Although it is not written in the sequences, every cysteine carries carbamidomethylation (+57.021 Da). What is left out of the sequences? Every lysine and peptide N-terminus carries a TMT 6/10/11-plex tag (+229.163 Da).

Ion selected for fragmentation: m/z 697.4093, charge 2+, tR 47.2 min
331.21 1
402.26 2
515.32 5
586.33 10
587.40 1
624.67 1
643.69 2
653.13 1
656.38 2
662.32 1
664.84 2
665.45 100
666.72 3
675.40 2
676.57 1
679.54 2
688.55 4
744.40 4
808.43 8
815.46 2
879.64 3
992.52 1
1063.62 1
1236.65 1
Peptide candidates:
* TALAPSTM[Oxidation]K, probability 0.99
Mods: oxidation on M8; Error: -0.8 ppm; Matched intensity: 83%; Cleavages seen: 4 of 8; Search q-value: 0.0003; Precursor neutral mass: 1392.804 Da
Peak labels:
b1: 331.21
b2: 402.26
b3: 515.32
b4: 586.33
b4+i: 587.40
b5-H2O: 665.45
precursor-H2O²⁺: 688.55
y5: 808.43
y6: 879.64

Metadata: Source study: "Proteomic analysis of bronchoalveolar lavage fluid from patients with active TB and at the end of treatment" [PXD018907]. The sample was prepared from Homo sapiens. Recorded for this sample: material: bronchoalveolar lavage fluid supernatant; mixed groups: active TB pretreatment and end of treatment in one TMT set; extract: albumin and IgG depleted, C18 StageTip fractionated peptides; fraction: fraction 5. Digestion enzyme: trypsin. How were the spectra acquired? On Orbitrap Fusion Lumos, using CID. MS2 resolution: low (0.5 m/z tolerance).